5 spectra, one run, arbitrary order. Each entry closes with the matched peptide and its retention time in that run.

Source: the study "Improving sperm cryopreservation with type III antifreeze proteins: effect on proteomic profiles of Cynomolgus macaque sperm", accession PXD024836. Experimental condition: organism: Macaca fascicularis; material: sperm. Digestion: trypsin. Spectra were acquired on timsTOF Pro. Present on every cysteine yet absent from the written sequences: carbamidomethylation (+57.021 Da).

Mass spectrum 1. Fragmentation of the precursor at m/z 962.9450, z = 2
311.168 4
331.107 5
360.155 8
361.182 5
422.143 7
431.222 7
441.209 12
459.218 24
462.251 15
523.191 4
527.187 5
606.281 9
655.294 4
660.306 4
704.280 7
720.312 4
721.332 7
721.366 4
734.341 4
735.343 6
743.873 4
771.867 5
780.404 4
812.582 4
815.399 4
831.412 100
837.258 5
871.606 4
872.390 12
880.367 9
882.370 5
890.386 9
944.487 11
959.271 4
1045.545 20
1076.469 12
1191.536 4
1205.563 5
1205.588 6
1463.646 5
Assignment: (-17.03)-QFTVFNCTLPSNASIDK, 0.99
Marked peaks: 462.251 y(4)+; 831.412 y(8)+; 944.487 y(9)+; 1045.545 y(10)+; 1205.588 y(11)+; 660.306 y(12)++; 360.155 b(3)+; 459.218 b(4)+; 606.281 b(5)+; 880.367 b(7)+; 1191.536 b(10)+; 1463.646 b(13)+; 441.209 b(4)-H2O+; 1076.469 b(9)-H2O+; 431.222 a(4)+; 361.182 int(VFN); 422.143 int(FNC); 523.191 int(FNCT)
Eluted at 68.9 min

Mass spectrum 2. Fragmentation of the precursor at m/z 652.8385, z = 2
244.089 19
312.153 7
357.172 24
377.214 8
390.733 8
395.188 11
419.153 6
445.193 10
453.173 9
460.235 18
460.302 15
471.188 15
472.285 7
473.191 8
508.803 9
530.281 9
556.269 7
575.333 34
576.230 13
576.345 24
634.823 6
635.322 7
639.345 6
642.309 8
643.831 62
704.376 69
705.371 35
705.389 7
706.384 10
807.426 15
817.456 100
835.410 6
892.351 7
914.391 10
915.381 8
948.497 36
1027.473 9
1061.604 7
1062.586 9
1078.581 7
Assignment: QDLMIEDSLLK, 0.99
Marked peaks: 460.302 y(4)+; 575.333 y(5)+; 704.376 y(6)+; 817.456 y(7)+; 948.497 y(8)+; 244.089 b(2)+; 357.172 b(3)+; 471.188 b(4)-NH3+; 914.391 b(8)-H2O+; 1027.473 b(9)-H2O+; 643.831 prec-H2O++
Eluted at 52.2 min

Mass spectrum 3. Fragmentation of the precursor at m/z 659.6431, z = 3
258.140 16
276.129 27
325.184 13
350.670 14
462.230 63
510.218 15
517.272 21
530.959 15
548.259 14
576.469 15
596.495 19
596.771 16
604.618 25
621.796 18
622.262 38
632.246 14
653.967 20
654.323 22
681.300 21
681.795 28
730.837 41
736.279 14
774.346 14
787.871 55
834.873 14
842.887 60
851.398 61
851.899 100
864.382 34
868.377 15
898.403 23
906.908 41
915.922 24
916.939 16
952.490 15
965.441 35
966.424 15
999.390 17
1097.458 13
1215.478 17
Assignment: FQQLVHQMTELCWEK, 0.99
Marked peaks: 462.230 y(3)+; 622.262 y(4)+; 864.382 y(6)+; 965.441 y(7)+; 681.300 y(10)++; 730.837 y(11)++; 276.129 b(2)+; 517.272 b(4)+; 621.796 b(10)++; 851.398 b(13)++; 915.922 b(14)++; 258.140 y(2)-H2O+; 842.887 b(13)-NH3++; 906.908 b(14)-H2O++; 653.967 prec-NH3+++; 851.899 b(13)++ 13C
Eluted at 46.3 min

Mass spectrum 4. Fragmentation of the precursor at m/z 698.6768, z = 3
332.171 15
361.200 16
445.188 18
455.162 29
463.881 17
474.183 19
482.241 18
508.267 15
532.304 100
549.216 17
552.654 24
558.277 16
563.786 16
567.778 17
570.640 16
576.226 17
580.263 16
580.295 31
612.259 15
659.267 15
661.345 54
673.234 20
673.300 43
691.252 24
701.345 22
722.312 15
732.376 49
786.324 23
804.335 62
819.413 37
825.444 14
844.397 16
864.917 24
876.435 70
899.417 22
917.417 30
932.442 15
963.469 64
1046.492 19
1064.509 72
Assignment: SLEDIDMLLTSGSAEGSLQK, 0.99
Marked peaks: 532.304 y(5)+; 661.345 y(6)+; 732.376 y(7)+; 819.413 y(8)+; 876.435 y(9)+; 963.469 y(10)+; 482.241 y(10)++; 1064.509 y(11)+; 445.188 b(4)+; 558.277 b(5)+; 673.300 b(6)+; 804.335 b(7)+; 917.417 b(8)+; 1046.492 y(11)-H2O+; 580.295 y(12)-H2O++; 786.324 b(7)-H2O+; 899.417 b(8)-H2O+
Eluted at 66.7 min

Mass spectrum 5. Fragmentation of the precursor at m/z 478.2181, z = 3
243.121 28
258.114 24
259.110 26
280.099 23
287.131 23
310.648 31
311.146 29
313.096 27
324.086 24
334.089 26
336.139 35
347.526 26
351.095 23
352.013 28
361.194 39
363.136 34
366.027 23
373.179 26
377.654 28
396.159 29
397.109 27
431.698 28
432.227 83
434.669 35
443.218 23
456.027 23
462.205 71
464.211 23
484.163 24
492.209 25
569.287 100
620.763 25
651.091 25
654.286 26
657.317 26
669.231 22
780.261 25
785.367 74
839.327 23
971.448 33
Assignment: (-17.03)-QHNVWESHAWR, 0.99
Marked peaks: 361.194 y(2)+; 432.227 y(3)+; 569.287 y(4)+; 785.367 y(6)+; 971.448 y(7)+; 363.136 b(3)+; 462.205 b(4)+; 492.209 b(8)-H2O++; 620.763 b(10)-H2O++
Eluted at 20.7 min